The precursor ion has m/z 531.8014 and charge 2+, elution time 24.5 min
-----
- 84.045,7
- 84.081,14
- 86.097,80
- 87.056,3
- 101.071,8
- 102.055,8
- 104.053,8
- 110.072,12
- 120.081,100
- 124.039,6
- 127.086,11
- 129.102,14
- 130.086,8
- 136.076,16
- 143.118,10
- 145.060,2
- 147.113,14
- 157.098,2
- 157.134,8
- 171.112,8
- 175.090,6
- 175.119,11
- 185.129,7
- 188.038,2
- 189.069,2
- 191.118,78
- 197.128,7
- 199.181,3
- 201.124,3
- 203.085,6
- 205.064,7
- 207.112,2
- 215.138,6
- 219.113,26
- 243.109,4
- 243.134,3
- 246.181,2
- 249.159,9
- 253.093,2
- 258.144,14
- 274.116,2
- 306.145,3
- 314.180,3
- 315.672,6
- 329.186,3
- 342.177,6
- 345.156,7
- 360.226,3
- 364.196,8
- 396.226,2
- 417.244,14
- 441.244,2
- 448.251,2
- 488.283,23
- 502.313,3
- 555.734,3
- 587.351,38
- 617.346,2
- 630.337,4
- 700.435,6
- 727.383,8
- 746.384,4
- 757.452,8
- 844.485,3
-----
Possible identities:
1. AFSGIVAGNVK	near certain
PTMs: none | Molecular formula: C48H79N13O14 | Bonds covered: 9 of 10 | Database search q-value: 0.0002 | Observed mass: 1061.588 Da
Assignments: 147.113 y1, 246.181 y2, 360.226 y3, 417.244 y4, 488.283 y5, 587.351 y6, 700.435 y7, 757.452 y8, 844.485 y9, 219.113 b2, 306.145 b3, 129.102 y1-H2O, 130.086 y1-NH3, 345.156 b4-H2O, 191.118 a2, 143.118 internal-GI-CO, 145.060 internal-SG, 171.112 internal-GI, 243.109 internal-AGN, 258.144 internal-SGI, 342.177 internal-VAGN, 84.081 immonium K-NH3, 86.097 immonium L/I, 87.056 immonium N, 120.081 immonium F

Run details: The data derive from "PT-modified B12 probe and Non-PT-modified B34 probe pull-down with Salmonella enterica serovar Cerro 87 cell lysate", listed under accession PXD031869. This sample is of Salmonella enterica subsp. enterica serovar Cerro origin. The protease used was trypsin. What were the spectra measured on? Q Exactive.